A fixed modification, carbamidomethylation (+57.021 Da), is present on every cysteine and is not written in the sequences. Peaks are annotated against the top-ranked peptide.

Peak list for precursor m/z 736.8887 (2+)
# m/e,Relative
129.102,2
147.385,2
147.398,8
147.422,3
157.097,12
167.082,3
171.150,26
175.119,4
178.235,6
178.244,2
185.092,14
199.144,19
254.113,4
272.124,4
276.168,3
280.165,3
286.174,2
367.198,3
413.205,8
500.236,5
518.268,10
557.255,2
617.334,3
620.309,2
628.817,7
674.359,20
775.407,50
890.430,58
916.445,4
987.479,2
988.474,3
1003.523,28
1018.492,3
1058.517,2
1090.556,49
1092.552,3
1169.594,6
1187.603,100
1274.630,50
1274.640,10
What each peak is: {"175.119": "y1", "276.168": "y2", "518.268": "y4", "617.334": "y5", "674.359": "y6", "775.407": "y7", "890.430": "y8", "1003.523": "y9", "1090.556": "y10", "1187.603": "y11", "1274.630": "y12", "199.144": "b2", "286.174": "b3", "1169.594": "y11-H2O", "628.817": "y12-H2O++", "171.150": "a2", "129.102": "internal GV-CO", "157.097": "internal GV", "167.082": "internal SP-H2O", "185.092": "internal SP", "254.113": "internal SPS-H2O", "272.124": "internal SPS", "413.205": "internal PSLD"}
Best hit: VVSPSLDTGVNQTR [99%]
Modifications: none | Chemical formula: C61H105N19O23 | Cleavages seen: 11 of 13 | Protein match: Thyroid receptor-interacting protein 11-like isoform X1 (LOC113505488, A0A7E5WV30) | Organism: Trichoplusia ni | Measured neutral mass: 1471.763 Da

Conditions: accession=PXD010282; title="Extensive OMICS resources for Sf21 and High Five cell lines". The study covers Spodoptera frugiperda and Trichoplusia ni. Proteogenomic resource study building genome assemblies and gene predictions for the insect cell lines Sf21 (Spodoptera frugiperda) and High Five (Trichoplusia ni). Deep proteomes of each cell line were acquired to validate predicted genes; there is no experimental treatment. Recorded for this sample: strain: High Five; material: cells; extract: tryptic peptides, high pH reversed-phase prefractionated; method: MaxQuant Andromeda peak list, HCD FTMS. The protease here was trypsin. Note that fragments of known charge are reported as if singly charged.